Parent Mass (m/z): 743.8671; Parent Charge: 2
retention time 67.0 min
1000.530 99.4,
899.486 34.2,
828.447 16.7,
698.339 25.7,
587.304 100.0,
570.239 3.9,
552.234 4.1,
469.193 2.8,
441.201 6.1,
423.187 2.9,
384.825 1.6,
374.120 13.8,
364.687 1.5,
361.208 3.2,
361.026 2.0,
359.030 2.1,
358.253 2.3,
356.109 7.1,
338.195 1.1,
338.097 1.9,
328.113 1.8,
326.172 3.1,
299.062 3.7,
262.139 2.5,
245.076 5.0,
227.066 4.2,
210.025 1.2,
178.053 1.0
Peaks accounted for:
227.066,b2-H2O
245.076,b2
262.139,y2
326.172,internal-PEV
356.109,b3-H2O
361.208,y3
374.120,b3
441.201,internal-PEVD
469.193,b4-H2O
570.239,b5-H2O
587.304,y5
698.339,y6-NH3
828.447,y7
899.486,y8
1000.530,y9
Peptide: EDEITALQPEVDK [very high]
Mods: none | Chemical formula: C63H103N15O26 | Monoisotopic mass: 1485.7199 Da | Mass error: -0.1 ppm | Explained intensity: 92% | Cleavages seen: 8 of 12 | Species: Homo sapiens | Measured neutral mass: 1485.720 Da | Specificity: one end was not made by the enzyme | Order taken from the database: E1-D2, L7-Q8, P9-E10, D12-K13

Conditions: organism=Homo sapiens. The protease here was trypsin. What were the spectra measured on? Q Exactive.